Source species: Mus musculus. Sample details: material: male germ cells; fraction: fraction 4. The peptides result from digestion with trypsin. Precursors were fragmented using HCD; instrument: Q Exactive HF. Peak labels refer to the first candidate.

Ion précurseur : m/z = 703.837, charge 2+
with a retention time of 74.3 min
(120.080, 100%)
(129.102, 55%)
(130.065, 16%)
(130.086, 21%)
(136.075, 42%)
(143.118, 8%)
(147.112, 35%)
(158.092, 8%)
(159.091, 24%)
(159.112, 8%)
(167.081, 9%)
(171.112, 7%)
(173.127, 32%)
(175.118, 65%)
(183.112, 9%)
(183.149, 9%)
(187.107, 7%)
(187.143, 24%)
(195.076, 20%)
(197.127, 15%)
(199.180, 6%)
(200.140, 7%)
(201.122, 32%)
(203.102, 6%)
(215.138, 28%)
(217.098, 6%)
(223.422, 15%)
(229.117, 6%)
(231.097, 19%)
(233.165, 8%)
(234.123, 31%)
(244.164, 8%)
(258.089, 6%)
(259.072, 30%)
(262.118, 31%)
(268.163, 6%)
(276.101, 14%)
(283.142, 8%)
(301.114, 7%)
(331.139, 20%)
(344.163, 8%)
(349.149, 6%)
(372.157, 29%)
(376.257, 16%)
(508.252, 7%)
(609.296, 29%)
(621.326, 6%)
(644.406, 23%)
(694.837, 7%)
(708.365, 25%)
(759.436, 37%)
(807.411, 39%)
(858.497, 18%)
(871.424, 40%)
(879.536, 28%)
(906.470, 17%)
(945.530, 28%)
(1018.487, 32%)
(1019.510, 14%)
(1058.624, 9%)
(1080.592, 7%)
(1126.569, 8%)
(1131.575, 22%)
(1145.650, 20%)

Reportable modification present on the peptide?
Yes, it carries oxidation on M2.

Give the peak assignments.
175.118 (y1), 508.252 (y4), 609.296 (y5), 708.365 (y6), 871.424 (y7), 1018.487 (y8), 1131.575 (y9), 276.101 (b2), 158.092 (y1-NH3), 258.089 (b2-H2O), 259.072 (b2-NH3), 372.157 (b3-NH3), 906.470 (b8-CH4SO), 694.837 (precursor-H2O²⁺), 120.080 (F immonium), 136.075 (Y immonium)

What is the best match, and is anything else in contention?
QM[+15.9949]LFYVTAFDR
Reliability: very strong